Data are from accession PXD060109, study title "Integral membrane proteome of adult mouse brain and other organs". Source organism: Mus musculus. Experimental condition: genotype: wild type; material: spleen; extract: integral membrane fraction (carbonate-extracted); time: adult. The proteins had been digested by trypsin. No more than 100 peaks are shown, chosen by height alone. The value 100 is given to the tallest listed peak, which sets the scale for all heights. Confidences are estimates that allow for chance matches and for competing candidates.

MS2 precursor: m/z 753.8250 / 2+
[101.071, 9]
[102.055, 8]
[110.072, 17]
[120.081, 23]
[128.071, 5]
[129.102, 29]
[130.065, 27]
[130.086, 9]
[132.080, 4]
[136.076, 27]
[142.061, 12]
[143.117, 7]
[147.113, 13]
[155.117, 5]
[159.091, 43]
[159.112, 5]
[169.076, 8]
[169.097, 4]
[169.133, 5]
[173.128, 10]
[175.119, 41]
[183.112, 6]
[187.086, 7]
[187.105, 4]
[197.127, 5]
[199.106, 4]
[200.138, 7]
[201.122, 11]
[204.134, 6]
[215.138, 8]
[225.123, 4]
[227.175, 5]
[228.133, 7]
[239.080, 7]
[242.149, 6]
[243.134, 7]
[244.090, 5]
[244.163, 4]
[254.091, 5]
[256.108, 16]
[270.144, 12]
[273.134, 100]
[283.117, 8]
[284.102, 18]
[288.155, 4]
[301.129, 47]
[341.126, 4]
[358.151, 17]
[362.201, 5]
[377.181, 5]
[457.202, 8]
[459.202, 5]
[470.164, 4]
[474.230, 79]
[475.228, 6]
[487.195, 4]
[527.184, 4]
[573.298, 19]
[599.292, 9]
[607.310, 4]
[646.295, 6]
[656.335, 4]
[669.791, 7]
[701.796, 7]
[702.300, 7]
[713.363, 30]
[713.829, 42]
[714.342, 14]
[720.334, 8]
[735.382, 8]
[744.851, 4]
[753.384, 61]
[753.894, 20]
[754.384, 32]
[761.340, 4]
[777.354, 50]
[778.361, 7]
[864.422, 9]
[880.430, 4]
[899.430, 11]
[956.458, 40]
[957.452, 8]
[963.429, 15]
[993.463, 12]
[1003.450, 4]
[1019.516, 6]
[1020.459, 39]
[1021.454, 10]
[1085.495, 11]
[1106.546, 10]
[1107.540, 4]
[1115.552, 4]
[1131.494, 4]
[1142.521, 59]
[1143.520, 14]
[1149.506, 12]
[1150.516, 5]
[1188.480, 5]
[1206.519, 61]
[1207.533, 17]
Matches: {"NWGEGWGM(ox)VPSDR": "99%"}
PTMs: oxidation on M8
Molecular formula: C65H91N19O21S
Error: -0.2 ppm
Cleavages seen: 10 of 12
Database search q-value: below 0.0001
Precursor neutral mass: 1505.635 Da
Residues the ladder does not order: N1-W2, S11-D12
Peaks accounted for: 102.055 immonium E; 159.091 immonium W; 169.133 internal VP-CO; 175.119 y1; 197.127 internal VP; 273.134 a2; 283.117 b2-H2O; 284.102 b2-NH3; 301.129 b2; 341.126 b3-NH3; 358.151 b3; 377.181 y3; 457.202 y4-NH3; 470.164 b4-NH3; 474.230 y4; 487.195 b4; 527.184 b5-NH3; 573.298 y5; 656.335 y6-CH4SO; 720.334 y6; 777.354 y7; 778.361 y7 isotope; 899.430 y8-CH4SO; 956.458 y9-CH4SO; 963.429 y8; 1020.459 y9; 1021.454 y9 isotope; 1085.495 y10-CH4SO; 1131.494 y10-H2O; 1142.521 y11-CH4SO; 1143.520 y11-CH4SO isotope; 1149.506 y10; 1150.516 y10 isotope; 1206.519 y11; 1207.533 y11 isotope